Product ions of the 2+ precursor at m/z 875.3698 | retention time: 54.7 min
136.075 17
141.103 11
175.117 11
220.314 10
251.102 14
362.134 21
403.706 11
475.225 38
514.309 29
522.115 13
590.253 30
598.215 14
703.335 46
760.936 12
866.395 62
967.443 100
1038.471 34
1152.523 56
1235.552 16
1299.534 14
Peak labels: 175.117 = y1+; 475.225 = y4+; 590.253 = y5+; 703.335 = y6+; 866.395 = y7+; 967.443 = y8+; 1038.471 = y9+; 1152.523 = y10+; 251.102 = b2+; 598.215 = b5+; 1235.552 = y11-CH4SO+; 362.134 = b3-H2O+; 136.075 = immonium Y
Best hit: YSEAM[+15.9949]NATYLDENGR
P(correct): 99%
Modifications: oxidation on M5; Calculated mass: 1748.7312 Da; Error: -3.5 ppm; Bonds covered: 9 of 14; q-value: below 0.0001; From protein: Proline--tRNA ligase (proS, A0ABN3Z888); Neutral mass: 1748.725 Da; Order taken from the database: Y1-S2, E3-M5, E12-G14

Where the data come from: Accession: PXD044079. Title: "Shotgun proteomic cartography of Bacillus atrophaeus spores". Organism: Bacillus atrophaeus ATCC 9372. Spore proteins briefly migrated on SDS-PAGE, excised as a single band, trypsin digested, and analysed by LC-MS/MS on a Q Exactive HF. Sample details: strain: ATCC 9372; material: spores; extract: SDS-PAGE single band, trypsin digest. Digestion enzyme: trypsin. Measured on Q Exactive HF.